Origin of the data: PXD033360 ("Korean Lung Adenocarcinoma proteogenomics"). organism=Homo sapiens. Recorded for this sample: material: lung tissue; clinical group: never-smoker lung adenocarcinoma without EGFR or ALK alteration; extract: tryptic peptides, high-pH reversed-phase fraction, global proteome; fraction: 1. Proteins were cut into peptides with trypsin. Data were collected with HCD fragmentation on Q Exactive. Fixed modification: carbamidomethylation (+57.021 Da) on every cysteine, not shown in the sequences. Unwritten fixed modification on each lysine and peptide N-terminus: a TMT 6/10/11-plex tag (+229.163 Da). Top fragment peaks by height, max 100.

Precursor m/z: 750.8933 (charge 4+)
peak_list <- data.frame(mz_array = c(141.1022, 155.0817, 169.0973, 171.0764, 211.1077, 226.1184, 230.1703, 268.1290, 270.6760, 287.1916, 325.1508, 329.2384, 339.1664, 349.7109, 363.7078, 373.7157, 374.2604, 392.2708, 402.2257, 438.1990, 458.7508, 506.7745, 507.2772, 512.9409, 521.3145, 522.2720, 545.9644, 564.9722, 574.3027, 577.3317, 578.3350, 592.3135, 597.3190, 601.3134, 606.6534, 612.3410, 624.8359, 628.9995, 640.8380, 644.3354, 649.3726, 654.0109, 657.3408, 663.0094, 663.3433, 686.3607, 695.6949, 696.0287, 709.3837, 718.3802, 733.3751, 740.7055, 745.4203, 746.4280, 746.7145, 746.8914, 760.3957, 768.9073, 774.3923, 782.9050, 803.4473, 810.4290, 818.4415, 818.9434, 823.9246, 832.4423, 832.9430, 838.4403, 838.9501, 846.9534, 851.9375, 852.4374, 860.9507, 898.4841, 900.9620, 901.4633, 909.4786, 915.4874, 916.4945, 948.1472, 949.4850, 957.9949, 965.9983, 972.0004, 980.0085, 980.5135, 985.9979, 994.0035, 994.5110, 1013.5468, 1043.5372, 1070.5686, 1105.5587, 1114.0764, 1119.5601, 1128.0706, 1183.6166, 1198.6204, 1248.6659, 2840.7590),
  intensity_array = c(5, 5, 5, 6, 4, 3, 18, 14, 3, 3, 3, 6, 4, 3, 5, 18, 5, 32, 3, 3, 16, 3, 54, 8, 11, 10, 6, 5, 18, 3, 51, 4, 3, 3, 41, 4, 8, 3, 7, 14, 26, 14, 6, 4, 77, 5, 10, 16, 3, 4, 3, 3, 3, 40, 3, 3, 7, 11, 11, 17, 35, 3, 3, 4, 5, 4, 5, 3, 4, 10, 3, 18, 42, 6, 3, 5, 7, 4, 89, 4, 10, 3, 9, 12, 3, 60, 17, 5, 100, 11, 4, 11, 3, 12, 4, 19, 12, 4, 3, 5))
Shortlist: unassigned